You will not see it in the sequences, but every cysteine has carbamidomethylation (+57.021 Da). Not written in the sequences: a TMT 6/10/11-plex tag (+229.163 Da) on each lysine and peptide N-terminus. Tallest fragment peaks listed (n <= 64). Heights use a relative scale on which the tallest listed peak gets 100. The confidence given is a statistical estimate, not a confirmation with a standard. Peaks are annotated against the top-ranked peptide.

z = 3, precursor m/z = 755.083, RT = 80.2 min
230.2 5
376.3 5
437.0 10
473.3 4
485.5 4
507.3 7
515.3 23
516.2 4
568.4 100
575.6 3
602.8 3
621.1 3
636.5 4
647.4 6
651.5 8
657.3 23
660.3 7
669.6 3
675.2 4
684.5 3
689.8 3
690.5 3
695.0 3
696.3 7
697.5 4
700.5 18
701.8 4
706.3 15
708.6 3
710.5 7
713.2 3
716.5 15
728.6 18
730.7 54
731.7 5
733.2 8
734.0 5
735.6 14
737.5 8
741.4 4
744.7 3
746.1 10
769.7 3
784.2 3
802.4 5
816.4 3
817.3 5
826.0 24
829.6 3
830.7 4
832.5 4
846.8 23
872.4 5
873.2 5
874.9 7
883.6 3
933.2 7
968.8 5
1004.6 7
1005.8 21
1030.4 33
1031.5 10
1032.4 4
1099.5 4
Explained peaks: 376.3 (y1) | 507.3 (y2) | 1030.4 (y7) | 696.3 (y10(2+)) | 874.9 (y11(2+)) | 515.3 (b3) | 872.4 (b4) | 437.0 (b4(2+)) | 1099.5 (y8-H3PO4) | 647.4 (y10-H3PO4(2+)) | 826.0 (y11-H3PO4(2+)) | 883.6 (y12-H3PO4(2+)) | 568.4 (b7-H3PO4(2+)) | 660.3 (b9-H3PO4(2+)) | 700.5 (b9-H2O(2+)) | 657.3 (b8-NH3(2+) or b8-H2O(2+)) | 516.2 (b3 M+1) | 1031.5 (y7 M+1)
Peptide call: AVDKPPS[Phospho]PSPIEMK
Estimated probability: 95%
Elemental formula: C90[13C]12H171N19[15N]3O30PS
Bonds covered: 5 of 13

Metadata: The sample under study is from Homo sapiens. Sample conditions: strain: HEK293T; material: cells; extract: phosphopeptide enrichment (Fe-NTA); fraction: 1. Proteolytic enzyme: trypsin. The fragmentation method was CID, and the measurements were made on Orbitrap Fusion Lumos. Fragment tolerance: 0.5 m/z.